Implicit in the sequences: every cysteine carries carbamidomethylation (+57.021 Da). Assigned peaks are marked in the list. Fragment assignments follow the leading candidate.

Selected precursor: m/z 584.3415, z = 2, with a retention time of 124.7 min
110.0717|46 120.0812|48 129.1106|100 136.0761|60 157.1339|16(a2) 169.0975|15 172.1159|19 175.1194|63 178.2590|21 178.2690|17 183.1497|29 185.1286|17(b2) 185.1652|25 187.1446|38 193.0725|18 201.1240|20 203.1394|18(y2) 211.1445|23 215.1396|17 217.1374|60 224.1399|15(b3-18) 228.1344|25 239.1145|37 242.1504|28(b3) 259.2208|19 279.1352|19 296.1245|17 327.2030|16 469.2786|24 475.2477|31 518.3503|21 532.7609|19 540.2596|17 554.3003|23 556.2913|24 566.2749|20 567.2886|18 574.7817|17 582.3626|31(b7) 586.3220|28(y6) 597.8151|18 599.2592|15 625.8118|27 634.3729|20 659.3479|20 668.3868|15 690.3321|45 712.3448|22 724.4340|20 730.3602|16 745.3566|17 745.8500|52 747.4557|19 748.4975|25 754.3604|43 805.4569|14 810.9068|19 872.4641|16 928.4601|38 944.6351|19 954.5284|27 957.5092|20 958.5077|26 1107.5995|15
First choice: IAGVVAAPASQLA
Confidence: outside chance, 35%
Not ruled out: -

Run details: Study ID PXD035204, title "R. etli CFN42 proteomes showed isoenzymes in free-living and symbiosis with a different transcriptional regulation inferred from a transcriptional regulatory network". The biological source of the sample is Rhizobium etli CFN 42. Experimental condition: strain: CFN42; material: free-living cells; setting: free-living culture; time: 6 h growth; medium: minimal medium with ammonium chloride and succinate. Protein cleavage by trypsin. Instrument = LTQ; fragmentation = HCD.